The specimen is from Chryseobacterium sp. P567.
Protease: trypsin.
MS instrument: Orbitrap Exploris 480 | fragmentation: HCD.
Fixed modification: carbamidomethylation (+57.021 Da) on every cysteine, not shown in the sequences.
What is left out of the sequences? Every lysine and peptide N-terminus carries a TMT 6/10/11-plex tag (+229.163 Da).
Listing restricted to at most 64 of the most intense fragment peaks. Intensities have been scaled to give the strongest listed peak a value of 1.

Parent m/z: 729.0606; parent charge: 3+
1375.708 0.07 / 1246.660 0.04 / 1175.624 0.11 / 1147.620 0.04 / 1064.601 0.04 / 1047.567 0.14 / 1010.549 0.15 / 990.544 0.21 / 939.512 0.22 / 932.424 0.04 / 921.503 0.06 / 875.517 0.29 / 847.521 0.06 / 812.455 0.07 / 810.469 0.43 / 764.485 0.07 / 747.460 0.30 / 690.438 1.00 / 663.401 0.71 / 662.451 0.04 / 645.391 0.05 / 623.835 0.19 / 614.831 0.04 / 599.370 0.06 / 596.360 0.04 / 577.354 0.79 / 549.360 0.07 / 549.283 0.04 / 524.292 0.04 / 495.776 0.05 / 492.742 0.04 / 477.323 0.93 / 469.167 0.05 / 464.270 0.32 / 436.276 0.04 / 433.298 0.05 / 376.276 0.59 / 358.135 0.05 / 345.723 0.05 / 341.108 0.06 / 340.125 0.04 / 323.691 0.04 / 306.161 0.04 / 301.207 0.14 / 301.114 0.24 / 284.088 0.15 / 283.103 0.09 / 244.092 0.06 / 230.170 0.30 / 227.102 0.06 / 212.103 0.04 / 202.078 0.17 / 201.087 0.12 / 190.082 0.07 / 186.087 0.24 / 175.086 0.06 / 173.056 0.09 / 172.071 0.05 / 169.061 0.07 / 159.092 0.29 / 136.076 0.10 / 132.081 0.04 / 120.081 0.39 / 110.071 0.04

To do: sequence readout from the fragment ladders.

With m/z 729.0606 and charge 3+, the precursor has a neutral mass of 2184.160 Da.

y-ion series, C-terminus onward, starting at 19.018 (water plus a proton):
y1 376.276: +357.258 = K(+229.16)
y2 477.323: +101.047 = T
y3 663.401: +186.078 = W
y4 810.469: +147.068 = F
y5 939.512: +129.043 = E
y6 1010.549: +71.037 = A
From the end of the y ladder to the whole peptide (MH+): 1174.62 = a gap, left open

For the b series, read from the N-terminus and start from a proton (1.007):
b1 301.207: +300.200 = A with the terminal +229.16
b2 464.270: +163.063 = Y
b3 577.354: +113.084 = L/I
b4 690.438: +113.084 = L/I
b5 747.460: +57.022 = G
b6 875.517: +128.057 = Q
b7 990.544: +115.027 = D
b8 1047.567: +57.023 = G
b9 1175.624: +128.057 = Q
b10 1246.660: +71.036 = A
b11 1375.708: +129.048 = E

Match: AYLLGQDGQAEFWTK, calculated mass 2184.162 Da. Note that the steps do not separate L from I.

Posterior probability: 99%
Fragment matches: {"376.276": "y1+", "477.323": "y2+", "663.401": "y3+", "810.469": "y4+", "939.512": "y5+", "1010.549": "y6+", "301.207": "b1+", "464.270": "b2+", "577.354": "b3+", "690.438": "b4+", "747.460": "b5+", "875.517": "b6+", "990.544": "b7+", "1047.567": "b8+", "1175.624": "b9+", "1246.660": "b10+", "1375.708": "b11+", "645.391": "y3-H2O+", "323.691": "y3-NH3++", "921.503": "y5-H2O+", "436.276": "a2+", "549.360": "a3+", "847.521": "a6+", "173.056": "int(DG)", "186.087": "int(GQ)", "201.087": "int(AE)", "244.092": "int(QD)", "301.114": "int(GQD)", "358.135": "int(GQDG)", "120.081": "immonium F", "136.076": "immonium Y", "159.092": "immonium W", "230.170": "cleaved tag"}